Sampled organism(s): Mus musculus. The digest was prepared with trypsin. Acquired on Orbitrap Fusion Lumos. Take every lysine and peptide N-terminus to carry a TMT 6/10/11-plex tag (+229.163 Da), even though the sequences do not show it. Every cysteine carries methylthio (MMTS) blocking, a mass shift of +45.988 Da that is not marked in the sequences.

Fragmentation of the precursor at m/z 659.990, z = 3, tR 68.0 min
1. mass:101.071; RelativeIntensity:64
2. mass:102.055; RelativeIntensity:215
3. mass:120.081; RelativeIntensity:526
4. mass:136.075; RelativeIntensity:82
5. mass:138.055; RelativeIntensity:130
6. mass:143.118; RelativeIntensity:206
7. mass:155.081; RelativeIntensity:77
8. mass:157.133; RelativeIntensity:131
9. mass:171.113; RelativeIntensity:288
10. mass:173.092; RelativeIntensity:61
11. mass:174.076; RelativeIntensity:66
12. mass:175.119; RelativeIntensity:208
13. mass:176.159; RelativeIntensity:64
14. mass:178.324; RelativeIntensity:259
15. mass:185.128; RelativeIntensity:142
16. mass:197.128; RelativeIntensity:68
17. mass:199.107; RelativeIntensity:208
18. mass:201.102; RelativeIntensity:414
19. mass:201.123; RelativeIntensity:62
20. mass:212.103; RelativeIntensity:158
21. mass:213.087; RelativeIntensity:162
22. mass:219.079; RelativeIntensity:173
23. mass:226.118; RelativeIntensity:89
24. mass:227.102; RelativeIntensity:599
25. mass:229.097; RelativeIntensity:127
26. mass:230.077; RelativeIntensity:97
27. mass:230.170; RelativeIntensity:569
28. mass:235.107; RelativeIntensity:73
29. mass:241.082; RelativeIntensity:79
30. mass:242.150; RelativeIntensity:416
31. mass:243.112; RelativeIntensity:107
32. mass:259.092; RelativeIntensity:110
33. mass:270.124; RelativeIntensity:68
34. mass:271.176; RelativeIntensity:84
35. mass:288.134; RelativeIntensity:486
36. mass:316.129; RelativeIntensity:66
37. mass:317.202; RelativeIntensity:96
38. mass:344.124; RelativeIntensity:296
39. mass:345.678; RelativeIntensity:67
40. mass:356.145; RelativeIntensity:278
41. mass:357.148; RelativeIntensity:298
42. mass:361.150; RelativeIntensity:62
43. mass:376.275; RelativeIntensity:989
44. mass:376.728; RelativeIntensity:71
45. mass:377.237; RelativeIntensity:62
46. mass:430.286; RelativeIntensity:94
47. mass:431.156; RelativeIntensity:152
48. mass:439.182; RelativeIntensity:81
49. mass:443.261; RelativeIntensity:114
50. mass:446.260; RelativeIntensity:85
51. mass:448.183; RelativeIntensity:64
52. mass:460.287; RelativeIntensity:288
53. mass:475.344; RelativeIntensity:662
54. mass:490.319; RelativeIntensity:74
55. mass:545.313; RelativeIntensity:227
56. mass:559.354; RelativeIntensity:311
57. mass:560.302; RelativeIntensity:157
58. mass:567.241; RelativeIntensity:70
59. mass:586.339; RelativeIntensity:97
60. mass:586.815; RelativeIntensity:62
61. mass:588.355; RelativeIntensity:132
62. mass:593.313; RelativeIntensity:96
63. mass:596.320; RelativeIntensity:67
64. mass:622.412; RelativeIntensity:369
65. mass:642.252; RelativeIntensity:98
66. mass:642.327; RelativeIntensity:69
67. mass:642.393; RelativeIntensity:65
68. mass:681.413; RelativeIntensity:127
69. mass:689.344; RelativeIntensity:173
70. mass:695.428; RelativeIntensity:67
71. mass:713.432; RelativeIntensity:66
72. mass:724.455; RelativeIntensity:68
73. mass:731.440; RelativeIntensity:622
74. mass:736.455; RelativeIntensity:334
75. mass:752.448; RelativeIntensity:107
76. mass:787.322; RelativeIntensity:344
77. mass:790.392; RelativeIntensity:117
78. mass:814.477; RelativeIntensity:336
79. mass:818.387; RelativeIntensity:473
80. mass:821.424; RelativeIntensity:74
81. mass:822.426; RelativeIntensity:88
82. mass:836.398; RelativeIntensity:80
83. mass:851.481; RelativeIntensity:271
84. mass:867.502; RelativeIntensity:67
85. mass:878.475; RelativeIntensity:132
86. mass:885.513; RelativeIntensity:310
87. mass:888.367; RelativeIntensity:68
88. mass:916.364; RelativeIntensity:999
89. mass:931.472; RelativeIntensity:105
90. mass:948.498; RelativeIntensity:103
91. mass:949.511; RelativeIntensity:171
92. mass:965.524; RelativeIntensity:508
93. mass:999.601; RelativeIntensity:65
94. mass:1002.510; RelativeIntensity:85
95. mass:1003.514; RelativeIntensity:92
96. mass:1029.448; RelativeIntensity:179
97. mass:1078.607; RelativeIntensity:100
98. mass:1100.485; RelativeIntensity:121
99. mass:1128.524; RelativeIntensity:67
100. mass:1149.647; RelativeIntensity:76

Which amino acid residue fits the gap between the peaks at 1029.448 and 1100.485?
The distance between the peaks is 71.037, which fits the residue mass of alanine (A), 71.037.

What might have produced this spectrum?
FS[+79.9663]NEEIAM[+15.9949]ATVTALR
Estimated probability: 99%
Lower-ranked matches: none found

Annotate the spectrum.
916.364 b5; 731.440 y7; 230.170 tag ion; 120.081 Imm-F; 818.387 b5-98; 787.322 b4; 814.477 y8-64; 559.354 y5; 885.513 y9-64; 460.287 y4; 102.055 Imm-E; 175.119 y1; 1029.448 b6; 689.344 b4-98; 949.511 y9; 560.302 b3-98; 878.475 y8; 1100.485 b7; 443.261 y4-17; 931.472 b6-98; 1003.514 b7-98 isotope; 446.260 b2-98; 1002.510 b7-98; 271.176 y2-17; 888.367 a5; 596.320 y11^2; 713.432 y7-18; 642.393 y6-18; 377.237 b1

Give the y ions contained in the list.
y1, y4, y5, y7, y8, y9 and y11.

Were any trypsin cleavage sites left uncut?
None present.

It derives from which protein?
Fructose-bisphosphate aldolase A (Aldoa, P05064), residues 244 to 258; number of other genes with the same peptide: 1.

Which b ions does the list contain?
b1, b4, b5, b6 and b7.